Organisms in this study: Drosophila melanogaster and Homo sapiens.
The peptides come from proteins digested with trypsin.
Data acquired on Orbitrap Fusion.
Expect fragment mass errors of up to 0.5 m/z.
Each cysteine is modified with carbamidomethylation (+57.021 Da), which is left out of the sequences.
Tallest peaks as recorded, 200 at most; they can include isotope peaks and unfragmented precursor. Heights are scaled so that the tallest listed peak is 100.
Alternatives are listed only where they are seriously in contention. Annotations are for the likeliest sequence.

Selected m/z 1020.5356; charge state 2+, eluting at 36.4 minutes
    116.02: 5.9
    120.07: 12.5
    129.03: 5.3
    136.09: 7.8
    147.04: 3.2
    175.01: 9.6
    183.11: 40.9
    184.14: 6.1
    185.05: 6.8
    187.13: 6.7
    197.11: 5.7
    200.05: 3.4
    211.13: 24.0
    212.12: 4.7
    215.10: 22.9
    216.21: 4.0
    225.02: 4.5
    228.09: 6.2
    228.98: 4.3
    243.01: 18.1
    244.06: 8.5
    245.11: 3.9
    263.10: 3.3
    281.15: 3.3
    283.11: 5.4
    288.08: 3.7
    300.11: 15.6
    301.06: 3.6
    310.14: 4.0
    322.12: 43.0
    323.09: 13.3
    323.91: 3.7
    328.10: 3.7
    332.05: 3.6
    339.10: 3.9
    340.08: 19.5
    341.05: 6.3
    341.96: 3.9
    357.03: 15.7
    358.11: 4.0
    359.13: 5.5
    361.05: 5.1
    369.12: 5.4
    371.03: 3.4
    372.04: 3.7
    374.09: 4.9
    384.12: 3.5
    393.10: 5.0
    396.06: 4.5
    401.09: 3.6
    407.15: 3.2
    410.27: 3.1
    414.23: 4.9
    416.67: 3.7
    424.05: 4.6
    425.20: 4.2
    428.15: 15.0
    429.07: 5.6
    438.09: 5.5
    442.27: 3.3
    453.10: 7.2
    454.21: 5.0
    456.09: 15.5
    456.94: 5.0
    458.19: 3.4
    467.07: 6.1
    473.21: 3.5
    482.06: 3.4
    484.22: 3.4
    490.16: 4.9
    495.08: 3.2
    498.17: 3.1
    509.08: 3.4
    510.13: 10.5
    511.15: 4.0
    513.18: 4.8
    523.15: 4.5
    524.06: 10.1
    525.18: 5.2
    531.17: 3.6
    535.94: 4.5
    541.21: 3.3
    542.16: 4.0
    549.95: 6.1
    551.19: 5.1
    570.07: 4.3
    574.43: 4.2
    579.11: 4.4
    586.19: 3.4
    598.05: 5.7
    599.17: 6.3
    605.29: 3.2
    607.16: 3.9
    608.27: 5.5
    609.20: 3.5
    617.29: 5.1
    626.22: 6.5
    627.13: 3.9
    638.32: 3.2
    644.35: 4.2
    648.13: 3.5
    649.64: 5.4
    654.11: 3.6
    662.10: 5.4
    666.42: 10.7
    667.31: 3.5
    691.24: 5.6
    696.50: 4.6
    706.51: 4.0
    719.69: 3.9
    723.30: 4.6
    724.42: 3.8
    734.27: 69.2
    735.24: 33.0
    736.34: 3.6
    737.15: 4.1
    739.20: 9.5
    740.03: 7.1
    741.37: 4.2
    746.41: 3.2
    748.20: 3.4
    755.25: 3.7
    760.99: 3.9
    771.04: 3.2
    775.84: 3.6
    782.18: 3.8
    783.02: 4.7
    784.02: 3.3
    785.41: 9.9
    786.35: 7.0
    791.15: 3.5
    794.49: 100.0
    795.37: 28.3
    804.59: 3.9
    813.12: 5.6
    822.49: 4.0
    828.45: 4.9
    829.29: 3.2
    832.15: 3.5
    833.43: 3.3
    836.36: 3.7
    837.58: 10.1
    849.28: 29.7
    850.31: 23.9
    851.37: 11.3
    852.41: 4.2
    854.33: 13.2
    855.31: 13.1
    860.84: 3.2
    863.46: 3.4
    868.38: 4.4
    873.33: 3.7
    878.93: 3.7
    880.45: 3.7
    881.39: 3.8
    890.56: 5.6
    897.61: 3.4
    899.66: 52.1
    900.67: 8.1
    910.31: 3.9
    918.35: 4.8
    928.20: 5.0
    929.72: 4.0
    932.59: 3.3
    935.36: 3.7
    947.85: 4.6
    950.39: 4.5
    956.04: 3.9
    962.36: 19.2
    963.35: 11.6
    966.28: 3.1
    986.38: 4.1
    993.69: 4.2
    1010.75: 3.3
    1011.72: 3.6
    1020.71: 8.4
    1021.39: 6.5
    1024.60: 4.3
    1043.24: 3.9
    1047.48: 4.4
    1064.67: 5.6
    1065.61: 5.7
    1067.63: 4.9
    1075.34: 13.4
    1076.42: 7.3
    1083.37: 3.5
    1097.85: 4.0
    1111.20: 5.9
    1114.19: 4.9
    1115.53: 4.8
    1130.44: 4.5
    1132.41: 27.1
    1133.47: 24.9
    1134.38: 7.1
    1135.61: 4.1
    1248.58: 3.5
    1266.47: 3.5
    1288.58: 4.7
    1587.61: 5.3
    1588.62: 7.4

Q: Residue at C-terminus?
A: Arginine (R)

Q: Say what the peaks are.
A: y1+ (175.01), y2+ (322.12), y4+ (524.06), y6+ (734.27), y7+ (849.28), y8+ (962.36), y9+ (1075.34), y10+ (1132.41), y15++ (794.49), y17++ (899.66), b2+ (243.01), b3+ (340.08), b4+ (453.10), y15-H2O++ (785.41), b2-H2O+ (225.02), a2+ (215.10), immonium F (120.07), y6+ 13C (735.24), y8+ 13C (963.35), y9+ 13C (1076.42)

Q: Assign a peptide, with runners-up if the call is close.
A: EIPLPSDGVGLIDPISDFR
Chance of being right: 99%
Other possibilities: none in contention

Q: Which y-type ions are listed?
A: y1, y2, y4, y6, y7, y8, y9, y10, y15 and y17.

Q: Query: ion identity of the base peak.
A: The annotation at m/z 794.49 is y15++, which stands for the last 15 residues (PSDGVGLIDPISDFR), charge 2+.

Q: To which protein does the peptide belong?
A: ATP-dependent DNA helicase II subunit 2 (ku80, L0CQ20, Drosophila melanogaster), residues 550 to 568.